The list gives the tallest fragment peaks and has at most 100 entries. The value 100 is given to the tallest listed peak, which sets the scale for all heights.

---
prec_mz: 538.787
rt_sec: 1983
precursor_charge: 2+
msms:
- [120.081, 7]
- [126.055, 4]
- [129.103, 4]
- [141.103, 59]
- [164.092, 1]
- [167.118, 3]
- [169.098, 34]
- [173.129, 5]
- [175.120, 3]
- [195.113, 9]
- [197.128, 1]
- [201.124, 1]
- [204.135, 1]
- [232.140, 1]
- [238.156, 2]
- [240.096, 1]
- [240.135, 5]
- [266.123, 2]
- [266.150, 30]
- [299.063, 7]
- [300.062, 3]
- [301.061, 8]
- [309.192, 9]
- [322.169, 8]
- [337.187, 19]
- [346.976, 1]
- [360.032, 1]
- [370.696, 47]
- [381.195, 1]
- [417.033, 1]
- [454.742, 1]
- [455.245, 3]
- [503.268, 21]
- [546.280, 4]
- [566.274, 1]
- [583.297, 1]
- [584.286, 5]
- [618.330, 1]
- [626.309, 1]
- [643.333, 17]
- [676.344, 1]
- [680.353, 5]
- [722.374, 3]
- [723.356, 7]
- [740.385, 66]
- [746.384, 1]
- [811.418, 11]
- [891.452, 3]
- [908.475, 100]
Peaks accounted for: y8 908.48, y6 740.39, a2 141.10, y6++ 370.70, b2 169.10, b3 266.15, y9++ 503.27, b4 337.19, y5 643.33, y7 811.42, int(PP) 195.11, a4 309.19, y5++ 322.17, y6-NH3 723.36, y4 546.28, y8-NH3 891.45, y1 175.12, int(PP-CO) 167.12, a3 238.16, int(PPWQG) 566.27, y5-NH3 626.31, int(PPW) 381.20, y8++ 454.74, y2 232.14
Candidates, best first: {"APPAPPWQGR": 0.99}
Intensity explained: 86%
Bond coverage: 8 of 9
Source protein: Transcriptional enhancer factor TEF-3 (TEAD4, Q15561)
Organism: Homo sapiens
Observed mass: 1075.559 Da
Stretches of unproven order: W7-Q8

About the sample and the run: Sample species: Homo sapiens. Frag. method: HCD.